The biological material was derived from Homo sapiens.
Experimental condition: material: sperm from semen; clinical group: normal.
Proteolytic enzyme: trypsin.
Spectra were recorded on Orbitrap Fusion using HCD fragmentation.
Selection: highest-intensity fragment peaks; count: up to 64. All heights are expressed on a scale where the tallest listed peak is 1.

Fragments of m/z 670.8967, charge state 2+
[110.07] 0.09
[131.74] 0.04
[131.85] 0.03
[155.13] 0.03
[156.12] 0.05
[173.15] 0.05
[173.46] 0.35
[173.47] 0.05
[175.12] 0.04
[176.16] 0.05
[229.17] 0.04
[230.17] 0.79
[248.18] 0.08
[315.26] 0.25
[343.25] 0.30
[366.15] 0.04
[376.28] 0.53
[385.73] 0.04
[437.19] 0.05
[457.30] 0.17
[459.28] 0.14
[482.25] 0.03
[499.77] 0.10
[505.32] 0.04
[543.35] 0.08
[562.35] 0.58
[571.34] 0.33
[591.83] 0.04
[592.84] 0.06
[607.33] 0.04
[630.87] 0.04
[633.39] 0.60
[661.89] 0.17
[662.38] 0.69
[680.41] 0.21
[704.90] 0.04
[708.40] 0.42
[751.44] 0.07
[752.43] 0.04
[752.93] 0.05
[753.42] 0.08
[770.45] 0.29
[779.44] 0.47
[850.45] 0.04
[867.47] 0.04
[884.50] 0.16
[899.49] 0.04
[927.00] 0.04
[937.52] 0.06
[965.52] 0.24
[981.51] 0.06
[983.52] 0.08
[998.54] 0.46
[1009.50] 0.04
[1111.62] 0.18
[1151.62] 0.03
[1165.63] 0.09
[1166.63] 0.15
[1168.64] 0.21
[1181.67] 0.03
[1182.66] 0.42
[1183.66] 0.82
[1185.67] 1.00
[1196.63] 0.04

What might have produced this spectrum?
- (tmt)-INNHAWK(tmt)	99%

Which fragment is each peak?
- y1 +K(tmt), 376.28
- y2 +W, 562.35
- y3 +A, 633.39
- y4 +H, 770.45
- y4++, 385.73
- y5 +N, 884.50
- y6 +N, 998.54
- y6++, 499.77
- b1 +(tmt)-I, 343.25
- b2 +N, 457.30
- b3 +N, 571.34
- b4 +H, 708.40
- b5 +A, 779.44
- b6 +W, 965.52
- y4-NH3, 753.42
- y5-NH3, 867.47
- y6-NH3, 981.51
- a1, 315.26
- a3, 543.35
- a4, 680.41
- a5, 751.44
- a6, 937.52
- p-H2O++, 661.89
- p-NH3++, 662.38
- int NNH, 366.15
- int NNHA, 437.19
- H immonium, 110.07
- cleaved tag, 230.17

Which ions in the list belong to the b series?
b1, b2, b3, b4, b5 and b6.

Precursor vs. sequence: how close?
Theoretical m/z 670.8956; mass error +1.6 ppm.

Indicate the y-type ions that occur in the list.
y1, y2, y3, y4, y5 and y6.

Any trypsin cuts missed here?
It has none.